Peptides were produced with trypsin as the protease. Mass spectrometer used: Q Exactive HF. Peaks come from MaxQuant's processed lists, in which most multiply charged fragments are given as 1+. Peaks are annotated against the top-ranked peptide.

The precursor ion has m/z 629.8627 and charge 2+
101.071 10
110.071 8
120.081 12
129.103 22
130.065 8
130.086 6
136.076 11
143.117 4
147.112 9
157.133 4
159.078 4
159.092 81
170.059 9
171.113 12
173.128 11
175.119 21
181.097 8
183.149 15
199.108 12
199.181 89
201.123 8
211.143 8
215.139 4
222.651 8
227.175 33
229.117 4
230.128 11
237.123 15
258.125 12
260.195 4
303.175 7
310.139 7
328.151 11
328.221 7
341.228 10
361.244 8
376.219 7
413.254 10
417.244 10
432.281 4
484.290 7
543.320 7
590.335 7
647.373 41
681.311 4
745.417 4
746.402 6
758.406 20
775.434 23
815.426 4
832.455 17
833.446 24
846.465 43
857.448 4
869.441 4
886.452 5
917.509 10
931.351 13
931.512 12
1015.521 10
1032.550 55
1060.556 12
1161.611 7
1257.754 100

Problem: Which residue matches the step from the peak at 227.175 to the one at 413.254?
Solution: The two peaks differ by 186.079; this matches tryptophan (W), residue mass 186.079.

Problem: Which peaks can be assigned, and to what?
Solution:
- 147.11: y1 +K
- 260.20: y2 +L
- 361.24: y3 +T
- 432.28: y4 +A
- 647.37: y7 +GGT
- 775.43: y8 +Q
- 846.47: y9 +A
- 1032.55: y10 +W
- 227.18: b2 +LI
- 413.25: b3 +W
- 484.29: b4 +A
- 129.10: y1-H2O
- 130.09: y1-NH3
- 758.41: y8-NH3
- 1015.52: y10-NH3
- 199.18: a2
- 215.14: int. TL
- 230.13: int. WA-CO
- 258.13: int. WA
- 101.07: imm. Q
- 159.09: imm. W

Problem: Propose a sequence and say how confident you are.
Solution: LIWAQGGTATLK - 0.99

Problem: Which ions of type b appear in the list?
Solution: b2, b3 and b4.

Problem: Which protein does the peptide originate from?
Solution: CN hydrolase domain-containing protein (BJF96_g3938, A0AA44WK02), residues 180 to 191; the same sequence is also encoded elsewhere (other genes: 1).